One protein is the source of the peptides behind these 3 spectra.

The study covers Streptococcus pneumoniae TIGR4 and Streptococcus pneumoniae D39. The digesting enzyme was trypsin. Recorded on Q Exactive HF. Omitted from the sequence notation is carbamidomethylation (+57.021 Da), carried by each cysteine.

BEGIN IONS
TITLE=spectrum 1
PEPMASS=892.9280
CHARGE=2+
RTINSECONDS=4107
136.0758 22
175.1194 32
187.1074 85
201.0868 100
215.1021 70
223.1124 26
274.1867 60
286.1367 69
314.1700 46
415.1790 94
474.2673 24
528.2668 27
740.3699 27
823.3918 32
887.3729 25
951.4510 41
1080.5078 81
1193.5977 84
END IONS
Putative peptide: DVAEILEQM(+15.99)EHAEVR, probability 99%
Annotation:
* 175.1194 = y1
* 274.1867 = y2
* 474.2673 = y4
* 740.3699 = y6
* 215.1021 = b2
* 286.1367 = b3
* 415.1790 = b4
* 528.2668 = b5
* 1080.5078 = y9-CH4SO
* 1193.5977 = y10-CH4SO
* 187.1074 = a2
* 201.0868 = internal AE
* 314.1700 = internal AEI

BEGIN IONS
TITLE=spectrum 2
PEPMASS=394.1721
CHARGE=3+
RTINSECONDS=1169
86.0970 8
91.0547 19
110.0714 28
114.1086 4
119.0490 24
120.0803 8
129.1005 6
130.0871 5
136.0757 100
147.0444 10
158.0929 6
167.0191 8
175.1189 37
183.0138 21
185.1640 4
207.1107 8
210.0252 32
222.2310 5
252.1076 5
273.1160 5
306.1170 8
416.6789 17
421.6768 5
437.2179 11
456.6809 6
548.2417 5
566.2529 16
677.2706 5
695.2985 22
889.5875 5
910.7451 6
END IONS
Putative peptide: YANHEEFDR, probability 99%
Annotation:
* 175.1189 = y1
* 437.2179 = y3
* 566.2529 = y4
* 695.2985 = y5
* 416.6789 = y6++
* 158.0929 = y1-NH3
* 273.1160 = y2-NH3
* 548.2417 = y4-H2O
* 207.1107 = a2
* 252.1076 = internal NH
* 110.0714 = immonium H
* 120.0803 = immonium F
* 136.0757 = immonium Y

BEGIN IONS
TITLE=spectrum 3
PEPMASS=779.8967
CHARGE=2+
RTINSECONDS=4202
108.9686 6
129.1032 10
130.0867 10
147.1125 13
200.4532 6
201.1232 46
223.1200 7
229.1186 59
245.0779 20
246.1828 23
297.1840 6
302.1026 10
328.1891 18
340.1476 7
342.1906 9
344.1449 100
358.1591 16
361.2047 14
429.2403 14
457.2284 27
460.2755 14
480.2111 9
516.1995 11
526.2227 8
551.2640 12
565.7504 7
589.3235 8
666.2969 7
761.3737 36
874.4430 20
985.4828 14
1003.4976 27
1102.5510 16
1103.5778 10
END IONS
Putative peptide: VEDLVEIGDEVDVK, probability 99%
Annotation:
* 147.1125 = y1
* 246.1828 = y2
* 361.2047 = y3
* 460.2755 = y4
* 589.3235 = y5
* 761.3737 = y7
* 874.4430 = y8
* 1003.4976 = y9
* 1102.5510 = y10
* 229.1186 = b2
* 344.1449 = b3
* 457.2284 = b4
* 129.1032 = y1-H2O
* 130.0867 = y1-NH3
* 985.4828 = y9-H2O
* 201.1232 = a2
* 245.0779 = internal ED
* 328.1891 = internal DLV
* 340.1476 = internal EDL-H2O
* 358.1591 = internal EDL

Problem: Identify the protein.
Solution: Polyribonucleotide nucleotidyltransferase (pnp, Q04LT4, Streptococcus pneumoniae).

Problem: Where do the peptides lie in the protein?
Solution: YANHEEFDR (283-291), DVAEILEQMEHAEVR (295-309), VEDLVEIGDEVDVK (665-678).

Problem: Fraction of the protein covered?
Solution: Residue count: 38 covered of 737 total (5%).